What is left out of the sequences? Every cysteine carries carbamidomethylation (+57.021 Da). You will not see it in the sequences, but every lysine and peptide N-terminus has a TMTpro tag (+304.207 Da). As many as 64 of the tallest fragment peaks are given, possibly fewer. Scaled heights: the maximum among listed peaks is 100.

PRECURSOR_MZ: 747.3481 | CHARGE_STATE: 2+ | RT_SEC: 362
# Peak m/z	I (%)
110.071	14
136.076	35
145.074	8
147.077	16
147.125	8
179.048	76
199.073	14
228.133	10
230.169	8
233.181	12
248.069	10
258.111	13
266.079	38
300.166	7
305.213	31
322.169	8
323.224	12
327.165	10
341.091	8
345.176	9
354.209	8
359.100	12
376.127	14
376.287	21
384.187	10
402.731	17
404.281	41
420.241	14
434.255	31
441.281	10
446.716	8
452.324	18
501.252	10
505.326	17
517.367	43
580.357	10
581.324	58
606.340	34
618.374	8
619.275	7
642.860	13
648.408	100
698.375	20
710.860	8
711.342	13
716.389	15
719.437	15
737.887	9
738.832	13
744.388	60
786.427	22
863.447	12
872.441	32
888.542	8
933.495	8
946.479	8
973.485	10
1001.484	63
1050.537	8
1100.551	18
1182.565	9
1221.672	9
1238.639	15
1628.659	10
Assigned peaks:
136.076 Imm-Y
179.048 y1
248.069 y2-H2O
266.079 y2
305.213 tag ion
376.127 y3-H2O
434.255 b1
581.324 b2
716.389 a3
738.832 p-NH3++
744.388 b3
872.441 b4
973.485 a5
1001.484 b5
1100.551 b6
Candidate sequences: {"EFYQEVQSC": 0.99}
Modifications: only the fixed ones | Precursor error: -0.8 ppm | Cleavages seen: 8 of 8 | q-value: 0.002 | Neutral mass: 1492.682 Da | Residues whose order the peaks leave open: none

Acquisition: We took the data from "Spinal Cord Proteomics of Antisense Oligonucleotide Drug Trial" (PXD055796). The sample derives from Homo sapiens. The sample: run type: fraction series; material: spinal cord tissue; extract: high-pH reversed-phase peptide fraction; fraction: 43. Proteins were digested with trypsin. How were the spectra acquired? On Orbitrap Astral, using HCD.